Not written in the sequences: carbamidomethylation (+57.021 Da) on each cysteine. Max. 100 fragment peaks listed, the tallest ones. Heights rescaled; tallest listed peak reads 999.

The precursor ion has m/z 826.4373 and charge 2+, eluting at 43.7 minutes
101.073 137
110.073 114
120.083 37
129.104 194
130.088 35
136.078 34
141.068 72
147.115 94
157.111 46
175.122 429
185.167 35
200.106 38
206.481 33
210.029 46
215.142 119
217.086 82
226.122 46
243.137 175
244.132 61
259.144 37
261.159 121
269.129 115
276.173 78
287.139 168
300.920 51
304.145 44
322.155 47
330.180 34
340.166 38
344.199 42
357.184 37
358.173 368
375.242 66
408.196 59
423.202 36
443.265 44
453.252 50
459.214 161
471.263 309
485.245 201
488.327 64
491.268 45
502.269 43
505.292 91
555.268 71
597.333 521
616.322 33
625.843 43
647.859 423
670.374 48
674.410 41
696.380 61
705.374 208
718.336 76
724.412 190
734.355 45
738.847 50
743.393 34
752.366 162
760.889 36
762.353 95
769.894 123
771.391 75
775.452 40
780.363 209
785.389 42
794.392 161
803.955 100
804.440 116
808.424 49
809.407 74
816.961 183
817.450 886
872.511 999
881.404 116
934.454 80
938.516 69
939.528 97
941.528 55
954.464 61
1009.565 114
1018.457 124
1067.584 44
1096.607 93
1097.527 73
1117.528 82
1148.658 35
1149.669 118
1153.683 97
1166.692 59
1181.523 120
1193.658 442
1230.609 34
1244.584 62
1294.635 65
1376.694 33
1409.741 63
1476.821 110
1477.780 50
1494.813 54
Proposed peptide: IEDTPSHPTWLVTR
Reliability: 0.99
Modifications: none
Chemical formula: C74H114N20O23
Calculated monoisotopic mass: 1650.8366 Da
Precursor error: +14.2 ppm
Share of listed intensity explained: 44%
Backbone bonds with an ion: 13 of 13
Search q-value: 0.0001
Protein: Transcriptional regulatory protein WalR (walR, A0A1D2KJT5)
Location: 210-223
Neutral mass: 1650.860 Da
Order taken from the database: none
Annotated peaks: y1 175.12, y2 276.17, y3 375.24, y4 488.33, y5 674.41, y6 775.45, y7 872.51, y8 1009.57, y8++ 505.29, y9 1096.61, y10 1193.66, y10++ 597.33, y11++ 647.86, y12 1409.74, y12++ 705.37, y13++ 769.89, b2 243.14, b4 459.21, b7 780.36, b12 1376.69, y1-H2O 157.11, y2-NH3 259.14, y13-H2O++ 760.89, b7-H2O 762.35, a2 215.14, a7 752.37, internal-DT 217.09, internal-PSH-H2O 304.15, internal-PSH 322.16, internal-TPSH 423.20, immonium H 110.07

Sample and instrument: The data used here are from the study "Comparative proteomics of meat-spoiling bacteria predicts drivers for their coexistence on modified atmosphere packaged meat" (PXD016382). The sample: material: bacterial cells; medium: meat simulation medium; time: exponential growth phase. The proteins were cleaved with trypsin. MS2 spectra: HCD, acquired on Q Exactive HF-X.